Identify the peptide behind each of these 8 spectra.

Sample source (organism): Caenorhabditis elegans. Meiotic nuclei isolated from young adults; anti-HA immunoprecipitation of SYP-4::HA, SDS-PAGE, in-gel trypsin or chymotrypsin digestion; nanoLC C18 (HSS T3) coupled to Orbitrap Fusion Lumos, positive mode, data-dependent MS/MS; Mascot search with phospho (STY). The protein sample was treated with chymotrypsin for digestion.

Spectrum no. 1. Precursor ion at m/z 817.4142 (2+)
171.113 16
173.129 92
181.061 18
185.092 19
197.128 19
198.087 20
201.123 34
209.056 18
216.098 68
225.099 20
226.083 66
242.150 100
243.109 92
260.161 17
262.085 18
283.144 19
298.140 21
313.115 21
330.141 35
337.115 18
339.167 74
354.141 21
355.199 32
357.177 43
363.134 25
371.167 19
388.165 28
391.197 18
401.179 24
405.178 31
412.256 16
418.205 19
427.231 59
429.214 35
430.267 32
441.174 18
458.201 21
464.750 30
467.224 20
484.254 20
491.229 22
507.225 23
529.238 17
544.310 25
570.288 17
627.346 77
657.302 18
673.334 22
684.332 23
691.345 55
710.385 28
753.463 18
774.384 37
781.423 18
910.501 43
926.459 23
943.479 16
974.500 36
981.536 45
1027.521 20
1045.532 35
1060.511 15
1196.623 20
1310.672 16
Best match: TVKTNM[Oxidation]PSVASQNQL
How sure: confident
Modified residues: oxidation on M6 | Precursor error: -0.2 ppm | Bond coverage: 7 of 14 | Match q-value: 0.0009
Peak annotations:
171.113 16 unassigned
173.129 92 a2
181.061 18 unassigned
185.092 19 unassigned
197.128 19 unassigned
198.087 20 unassigned
201.123 34 b2
209.056 18 unassigned
216.098 68 unassigned
225.099 20 unassigned
226.083 66 unassigned
242.150 100 y2-H2O
243.109 92 unassigned
260.161 17 y2
262.085 18 unassigned
283.144 19 unassigned
298.140 21 unassigned
313.115 21 unassigned
330.141 35 int(SQN)
337.115 18 unassigned
339.167 74 unassigned
354.141 21 unassigned
355.199 32 int(PSVA)
357.177 43 y3-NH3
363.134 25 int(TNM[Oxidation])
371.167 19 int(QNQ)
388.165 28 unassigned
391.197 18 unassigned
401.179 24 int(ASQN)
405.178 31 unassigned
412.256 16 b4-H2O
418.205 19 unassigned
427.231 59 unassigned
429.214 35 b8-H2O^2
430.267 32 b4
441.174 18 unassigned
458.201 21 int(SQNQ)
464.750 30 unassigned
467.224 20 unassigned
484.254 20 y4-H2O
491.229 22 int(KTNM[Oxidation])
507.225 23 unassigned
529.238 17 unassigned
544.310 25 b5
570.288 17 int(PSVASQ)
627.346 77 b6-CH4SO
657.302 18 unassigned
673.334 22 b6-H2O
684.332 23 unassigned
691.345 55 b6
710.385 28 unassigned
753.463 18 unassigned
774.384 37 unassigned
781.423 18 unassigned
910.501 43 b9-CH4SO
926.459 23 y9-NH3
943.479 16 y9
974.500 36 b9
981.536 45 b10-CH4SO
1027.521 20 b10-H2O
1045.532 35 b10
1060.511 15 unassigned
1196.623 20 b12-CH4SO
1310.672 16 b13-CH4SO

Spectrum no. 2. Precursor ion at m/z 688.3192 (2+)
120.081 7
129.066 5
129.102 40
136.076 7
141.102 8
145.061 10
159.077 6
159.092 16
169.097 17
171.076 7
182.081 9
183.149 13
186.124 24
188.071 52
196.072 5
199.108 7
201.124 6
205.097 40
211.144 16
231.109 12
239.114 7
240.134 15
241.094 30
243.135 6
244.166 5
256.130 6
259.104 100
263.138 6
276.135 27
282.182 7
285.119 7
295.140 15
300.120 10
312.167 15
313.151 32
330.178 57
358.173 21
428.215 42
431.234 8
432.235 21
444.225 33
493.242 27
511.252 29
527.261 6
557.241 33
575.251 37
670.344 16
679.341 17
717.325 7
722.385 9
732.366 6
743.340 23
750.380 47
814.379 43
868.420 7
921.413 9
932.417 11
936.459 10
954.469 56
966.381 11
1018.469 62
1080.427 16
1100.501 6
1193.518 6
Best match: GSNVPSDKM[Oxidation]PAAW
How sure: confident
Modified residues: oxidation on M9 | Precursor error: +0.0 ppm | Bond coverage: 7 of 12 | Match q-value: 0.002
Peak annotations:
120.081 7 unassigned
129.066 5 unassigned
129.102 40 unassigned
136.076 7 unassigned
141.102 8 unassigned
145.061 10 b2
159.077 6 unassigned
159.092 16 imm. W
169.097 17 unassigned
171.076 7 unassigned
182.081 9 unassigned
183.149 13 unassigned
186.124 24 unassigned
188.071 52 unassigned
196.072 5 unassigned
199.108 7 unassigned
201.124 6 unassigned
205.097 40 y1
211.144 16 unassigned
231.109 12 a3
239.114 7 unassigned
240.134 15 int(PAA)
241.094 30 b3-H2O
243.135 6 unassigned
244.166 5 unassigned
256.130 6 unassigned
259.104 100 b3
263.138 6 unassigned
276.135 27 y2
282.182 7 unassigned
285.119 7 unassigned
295.140 15 unassigned
300.120 10 int(PSD)
312.167 15 unassigned
313.151 32 unassigned
330.178 57 a4
358.173 21 b4
428.215 42 int(PSDK)
431.234 8 unassigned
432.235 21 unassigned
444.225 33 y4
493.242 27 unassigned
511.252 29 unassigned
527.261 6 y5-CH4SO
557.241 33 unassigned
575.251 37 int(PSDKM[Oxidation])
670.344 16 unassigned
679.341 17 unassigned
717.325 7 unassigned
722.385 9 unassigned
732.366 6 unassigned
743.340 23 unassigned
750.380 47 unassigned
814.379 43 unassigned
868.420 7 b9-CH4SO
921.413 9 y8
932.417 11 b9
936.459 10 unassigned
954.469 56 y9-CH4SO
966.381 11 unassigned
1018.469 62 y9
1080.427 16 unassigned
1100.501 6 b11
1193.518 6 unassigned

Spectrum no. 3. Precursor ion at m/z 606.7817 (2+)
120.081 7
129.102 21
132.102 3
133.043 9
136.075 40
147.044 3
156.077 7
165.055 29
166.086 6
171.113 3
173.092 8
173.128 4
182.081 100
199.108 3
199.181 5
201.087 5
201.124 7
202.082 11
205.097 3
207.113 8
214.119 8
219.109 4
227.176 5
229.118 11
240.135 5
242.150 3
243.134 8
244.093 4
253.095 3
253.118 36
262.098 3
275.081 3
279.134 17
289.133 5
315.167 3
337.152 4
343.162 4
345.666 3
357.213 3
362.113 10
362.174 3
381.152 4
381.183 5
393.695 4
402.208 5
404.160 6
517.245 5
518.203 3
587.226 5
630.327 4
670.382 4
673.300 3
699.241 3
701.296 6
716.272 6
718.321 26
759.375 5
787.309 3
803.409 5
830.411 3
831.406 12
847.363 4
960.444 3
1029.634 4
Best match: SNC[Carbamidomethyl]KDLLEAY
How sure: fairly confident
Modified residues: carbamidomethylation on C3 | Precursor error: -0.3 ppm | Bond coverage: 6 of 9 | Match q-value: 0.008
Peak annotations:
120.081 7 unassigned
129.102 21 unassigned
132.102 3 unassigned
133.043 9 imm. C(cam)
136.075 40 imm. Y
147.044 3 unassigned
156.077 7 unassigned
165.055 29 unassigned
166.086 6 unassigned
171.113 3 unassigned
173.092 8 int(EA-CO)
173.128 4 unassigned
182.081 100 y1
199.108 3 unassigned
199.181 5 int(LL-CO)
201.087 5 int(EA)
201.124 7 int(DL-CO)
202.082 11 b2
205.097 3 unassigned
207.113 8 unassigned
214.119 8 unassigned
219.109 4 unassigned
227.176 5 int(LL)
229.118 11 int(DL)
240.135 5 unassigned
242.150 3 unassigned
243.134 8 int(LE)
244.093 4 unassigned
253.095 3 unassigned
253.118 36 y2
262.098 3 unassigned
275.081 3 int(NC[Carbamidomethyl])
279.134 17 unassigned
289.133 5 int(C[Carbamidomethyl]K)
315.167 3 unassigned
337.152 4 unassigned
343.162 4 unassigned
345.666 3 unassigned
357.213 3 int(KDL)
362.113 10 b3
362.174 3 unassigned
381.152 4 unassigned
381.183 5 unassigned
393.695 4 unassigned
402.208 5 unassigned
404.160 6 int(C[Carbamidomethyl]KD)
517.245 5 int(C[Carbamidomethyl]KDL)
518.203 3 int(NC[Carbamidomethyl]KD)
587.226 5 b5-H2O
630.327 4 unassigned
670.382 4 unassigned
673.300 3 unassigned
699.241 3 unassigned
701.296 6 b6-NH3
716.272 6 unassigned
718.321 26 b6
759.375 5 unassigned
787.309 3 unassigned
803.409 5 a7
830.411 3 unassigned
831.406 12 b7
847.363 4 unassigned
960.444 3 b8
1029.634 4 unassigned

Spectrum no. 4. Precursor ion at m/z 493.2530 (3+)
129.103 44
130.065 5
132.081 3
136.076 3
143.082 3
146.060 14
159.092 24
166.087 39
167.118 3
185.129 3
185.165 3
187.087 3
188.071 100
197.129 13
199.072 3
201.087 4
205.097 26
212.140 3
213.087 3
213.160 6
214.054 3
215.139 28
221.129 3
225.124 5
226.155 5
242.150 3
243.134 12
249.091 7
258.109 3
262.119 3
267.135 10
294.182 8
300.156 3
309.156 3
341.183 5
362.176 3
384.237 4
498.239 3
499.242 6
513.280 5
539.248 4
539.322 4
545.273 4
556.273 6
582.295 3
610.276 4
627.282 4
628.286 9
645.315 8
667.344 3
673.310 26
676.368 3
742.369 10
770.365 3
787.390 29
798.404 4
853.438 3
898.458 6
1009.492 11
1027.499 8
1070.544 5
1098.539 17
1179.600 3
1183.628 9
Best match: LNREC[Carbamidomethyl]PKEALTF
How sure: confident
Modified residues: carbamidomethylation on C5 | Precursor error: -1.6 ppm | Bond coverage: 9 of 11 | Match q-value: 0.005
Peak annotations:
129.103 44 unassigned
130.065 5 unassigned
132.081 3 unassigned
136.076 3 unassigned
143.082 3 unassigned
146.060 14 unassigned
159.092 24 unassigned
166.087 39 y1
167.118 3 unassigned
185.129 3 unassigned
185.165 3 unassigned
187.087 3 unassigned
188.071 100 unassigned
197.129 13 unassigned
199.072 3 unassigned
201.087 4 unassigned
205.097 26 unassigned
212.140 3 unassigned
213.087 3 unassigned
213.160 6 unassigned
214.054 3 unassigned
215.139 28 unassigned
221.129 3 unassigned
225.124 5 unassigned
226.155 5 unassigned
242.150 3 unassigned
243.134 12 unassigned
249.091 7 unassigned
258.109 3 unassigned
262.119 3 unassigned
267.135 10 y2
294.182 8 unassigned
300.156 3 unassigned
309.156 3 unassigned
341.183 5 unassigned
362.176 3 unassigned
384.237 4 b3
498.239 3 unassigned
499.242 6 unassigned
513.280 5 b4
539.248 4 y9-NH3^2
539.322 4 int(PKEAL)
545.273 4 unassigned
556.273 6 unassigned
582.295 3 unassigned
610.276 4 unassigned
627.282 4 unassigned
628.286 9 unassigned
645.315 8 a5
667.344 3 unassigned
673.310 26 b5
676.368 3 unassigned
742.369 10 a6
770.365 3 b6
787.390 29 unassigned
798.404 4 unassigned
853.438 3 unassigned
898.458 6 b7
1009.492 11 b8-H2O
1027.499 8 b8
1070.544 5 a9
1098.539 17 b9
1179.600 3 unassigned
1183.628 9 unassigned

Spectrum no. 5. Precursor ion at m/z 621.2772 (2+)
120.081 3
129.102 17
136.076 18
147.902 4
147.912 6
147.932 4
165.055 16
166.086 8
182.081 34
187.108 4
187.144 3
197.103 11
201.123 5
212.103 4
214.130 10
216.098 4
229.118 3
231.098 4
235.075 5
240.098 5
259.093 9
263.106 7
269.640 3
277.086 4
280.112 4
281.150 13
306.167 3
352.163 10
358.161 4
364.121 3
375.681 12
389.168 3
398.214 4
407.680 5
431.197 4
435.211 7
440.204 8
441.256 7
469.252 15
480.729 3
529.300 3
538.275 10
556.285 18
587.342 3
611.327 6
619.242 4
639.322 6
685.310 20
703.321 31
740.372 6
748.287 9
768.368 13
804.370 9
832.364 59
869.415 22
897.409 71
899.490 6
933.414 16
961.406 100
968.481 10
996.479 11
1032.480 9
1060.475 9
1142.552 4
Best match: GRPSASM[Oxidation]EEVY
How sure: confident
Modified residues: oxidation on M7 | Precursor error: +0.4 ppm | Bond coverage: 8 of 10 | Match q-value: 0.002
Peak annotations:
120.081 3 unassigned
129.102 17 unassigned
136.076 18 imm. Y
147.902 4 unassigned
147.912 6 unassigned
147.932 4 unassigned
165.055 16 unassigned
166.086 8 unassigned
182.081 34 y1
187.108 4 unassigned
187.144 3 unassigned
197.103 11 b2-NH3
201.123 5 int(EV-CO)
212.103 4 unassigned
214.130 10 b2
216.098 4 unassigned
229.118 3 int(EV)
231.098 4 int(EE-CO)
235.075 5 int(SM[Oxidation])
240.098 5 unassigned
259.093 9 int(EE)
263.106 7 unassigned
269.640 3 b6-H2O^2
277.086 4 int(M[Oxidation]E)
280.112 4 unassigned
281.150 13 y2
306.167 3 unassigned
352.163 10 b7^2
358.161 4 int(EEV)
364.121 3 int(SM[Oxidation]E)
375.681 12 unassigned
389.168 3 unassigned
398.214 4 b4
407.680 5 b8-H2O^2
431.197 4 unassigned
435.211 7 unassigned
440.204 8 unassigned
441.256 7 a5
469.252 15 b5
480.729 3 unassigned
529.300 3 unassigned
538.275 10 b6-H2O
556.285 18 b6
587.342 3 unassigned
611.327 6 unassigned
619.242 4 int(PSASM[Oxidation]E)
639.322 6 b7-CH4SO
685.310 20 b7-H2O
703.321 31 b7
740.372 6 unassigned
748.287 9 unassigned
768.368 13 b8-CH4SO
804.370 9 a8
832.364 59 b8
869.415 22 unassigned
897.409 71 b9-CH4SO
899.490 6 unassigned
933.414 16 a9
961.406 100 b9
968.481 10 unassigned
996.479 11 b10-CH4SO
1032.480 9 a10
1060.475 9 b10
1142.552 4 unassigned

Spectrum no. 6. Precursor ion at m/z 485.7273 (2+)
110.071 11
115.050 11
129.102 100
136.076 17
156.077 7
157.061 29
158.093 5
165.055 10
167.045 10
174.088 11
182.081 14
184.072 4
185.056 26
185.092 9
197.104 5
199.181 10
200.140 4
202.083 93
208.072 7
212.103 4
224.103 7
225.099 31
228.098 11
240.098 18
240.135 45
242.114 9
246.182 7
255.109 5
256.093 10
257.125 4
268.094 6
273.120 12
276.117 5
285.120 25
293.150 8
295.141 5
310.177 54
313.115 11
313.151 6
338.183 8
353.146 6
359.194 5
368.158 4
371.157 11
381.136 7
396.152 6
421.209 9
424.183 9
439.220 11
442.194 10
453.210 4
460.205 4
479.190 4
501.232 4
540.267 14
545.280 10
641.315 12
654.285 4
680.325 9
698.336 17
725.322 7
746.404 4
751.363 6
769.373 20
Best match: SNAGTTEKY
How sure: confident
Modified residues: none | Precursor error: -0.3 ppm | Bond coverage: 7 of 8 | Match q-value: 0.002
Peak annotations:
110.071 11 unassigned
115.050 11 unassigned
129.102 100 unassigned
136.076 17 imm. Y
156.077 7 unassigned
157.061 29 unassigned
158.093 5 unassigned
165.055 10 unassigned
167.045 10 unassigned
174.088 11 a2
182.081 14 y1
184.072 4 b2-H2O
185.056 26 b2-NH3
185.092 9 unassigned
197.104 5 unassigned
199.181 10 unassigned
200.140 4 unassigned
202.083 93 b2
208.072 7 unassigned
212.103 4 unassigned
224.103 7 unassigned
225.099 31 unassigned
228.098 11 unassigned
240.098 18 unassigned
240.135 45 unassigned
242.114 9 unassigned
246.182 7 unassigned
255.109 5 b3-H2O
256.093 10 b3-NH3
257.125 4 unassigned
268.094 6 unassigned
273.120 12 b3
276.117 5 unassigned
285.120 25 unassigned
293.150 8 y2-NH3
295.141 5 unassigned
310.177 54 y2
313.115 11 b4-NH3
313.151 6 unassigned
338.183 8 unassigned
353.146 6 unassigned
359.194 5 int(TEK)
368.158 4 unassigned
371.157 11 unassigned
381.136 7 unassigned
396.152 6 unassigned
421.209 9 y3-H2O
424.183 9 unassigned
439.220 11 y3
442.194 10 unassigned
453.210 4 unassigned
460.205 4 unassigned
479.190 4 unassigned
501.232 4 unassigned
540.267 14 y4
545.280 10 unassigned
641.315 12 y5
654.285 4 unassigned
680.325 9 y6-H2O
698.336 17 y6
725.322 7 unassigned
746.404 4 unassigned
751.363 6 y7-H2O
769.373 20 y7

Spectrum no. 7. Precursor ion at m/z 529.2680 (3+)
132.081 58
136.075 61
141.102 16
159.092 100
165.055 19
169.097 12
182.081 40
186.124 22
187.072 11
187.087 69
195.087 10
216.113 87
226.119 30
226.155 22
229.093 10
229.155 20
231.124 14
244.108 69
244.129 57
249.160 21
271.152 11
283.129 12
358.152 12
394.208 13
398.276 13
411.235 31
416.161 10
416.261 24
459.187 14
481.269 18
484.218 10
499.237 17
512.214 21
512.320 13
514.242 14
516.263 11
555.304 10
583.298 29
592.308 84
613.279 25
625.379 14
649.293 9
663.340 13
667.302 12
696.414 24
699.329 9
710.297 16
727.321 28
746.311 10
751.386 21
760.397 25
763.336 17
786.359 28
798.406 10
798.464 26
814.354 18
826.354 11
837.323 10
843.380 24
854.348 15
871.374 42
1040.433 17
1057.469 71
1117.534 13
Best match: GWPKHGYPAPQGKY
How sure: fairly confident
Modified residues: none | Precursor error: -1.0 ppm | Bond coverage: 6 of 13 | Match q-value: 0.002
Peak annotations:
132.081 58 unassigned
136.075 61 imm. Y
141.102 16 unassigned
159.092 100 imm. W
165.055 19 unassigned
169.097 12 unassigned
182.081 40 y1
186.124 22 unassigned
187.072 11 unassigned
187.087 69 unassigned
195.087 10 unassigned
216.113 87 a2
226.119 30 unassigned
226.155 22 unassigned
229.093 10 unassigned
229.155 20 unassigned
231.124 14 unassigned
244.108 69 b2
244.129 57 unassigned
249.160 21 unassigned
271.152 11 unassigned
283.129 12 unassigned
358.152 12 int(HGY)
394.208 13 int(PAPQ)
398.276 13 unassigned
411.235 31 int(PQGK)
416.161 10 unassigned
416.261 24 unassigned
459.187 14 unassigned
481.269 18 unassigned
484.218 10 unassigned
499.237 17 unassigned
512.214 21 unassigned
512.320 13 unassigned
514.242 14 unassigned
516.263 11 unassigned
555.304 10 unassigned
583.298 29 int(PKHGY)
592.308 84 y5
613.279 25 unassigned
625.379 14 unassigned
649.293 9 unassigned
663.340 13 b6
667.302 12 unassigned
696.414 24 unassigned
699.329 9 unassigned
710.297 16 unassigned
727.321 28 unassigned
746.311 10 unassigned
751.386 21 unassigned
760.397 25 y7
763.336 17 unassigned
786.359 28 unassigned
798.406 10 unassigned
798.464 26 unassigned
814.354 18 unassigned
826.354 11 unassigned
837.323 10 unassigned
843.380 24 unassigned
854.348 15 unassigned
871.374 42 unassigned
1040.433 17 unassigned
1057.469 71 unassigned
1117.534 13 y10

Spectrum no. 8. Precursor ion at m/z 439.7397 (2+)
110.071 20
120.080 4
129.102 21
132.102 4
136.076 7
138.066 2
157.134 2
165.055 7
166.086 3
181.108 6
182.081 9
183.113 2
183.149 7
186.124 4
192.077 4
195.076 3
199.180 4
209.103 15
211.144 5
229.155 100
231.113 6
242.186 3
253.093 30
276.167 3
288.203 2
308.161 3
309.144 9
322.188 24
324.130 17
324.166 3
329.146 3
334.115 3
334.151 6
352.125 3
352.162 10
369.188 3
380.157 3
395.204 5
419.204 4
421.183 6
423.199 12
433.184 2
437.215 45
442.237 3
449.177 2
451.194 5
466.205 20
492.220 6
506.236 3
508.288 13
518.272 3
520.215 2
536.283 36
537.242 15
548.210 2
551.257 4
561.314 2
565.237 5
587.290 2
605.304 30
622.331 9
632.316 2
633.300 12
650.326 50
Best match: IAHDVNPL
How sure: fairly confident
Modified residues: none | Precursor error: -1.0 ppm | Bond coverage: 5 of 7 | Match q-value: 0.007
Peak annotations:
110.071 20 imm. H
120.080 4 unassigned
129.102 21 unassigned
132.102 4 y1
136.076 7 unassigned
138.066 2 unassigned
157.134 2 a2
165.055 7 unassigned
166.086 3 unassigned
181.108 6 int(AH-CO)
182.081 9 unassigned
183.113 2 unassigned
183.149 7 unassigned
186.124 4 unassigned
192.077 4 unassigned
195.076 3 unassigned
199.180 4 unassigned
209.103 15 int(AH)
211.144 5 y2-H2O
229.155 100 y2
231.113 6 unassigned
242.186 3 unassigned
253.093 30 int(HD)
276.167 3 unassigned
288.203 2 unassigned
308.161 3 unassigned
309.144 9 unassigned
322.188 24 b3
324.130 17 int(AHD)
324.166 3 unassigned
329.146 3 int(DVN)
334.115 3 unassigned
334.151 6 unassigned
352.125 3 unassigned
352.162 10 int(HDV)
369.188 3 unassigned
380.157 3 unassigned
395.204 5 unassigned
419.204 4 b4-H2O
421.183 6 unassigned
423.199 12 int(AHDV)
433.184 2 unassigned
437.215 45 b4
442.237 3 unassigned
449.177 2 unassigned
451.194 5 unassigned
466.205 20 int(HDVN)
492.220 6 unassigned
506.236 3 unassigned
508.288 13 a5
518.272 3 b5-H2O
520.215 2 unassigned
536.283 36 b5
537.242 15 unassigned
548.210 2 unassigned
551.257 4 unassigned
561.314 2 unassigned
565.237 5 unassigned
587.290 2 unassigned
605.304 30 unassigned
622.331 9 a6
632.316 2 b6-H2O
633.300 12 b6-NH3
650.326 50 b6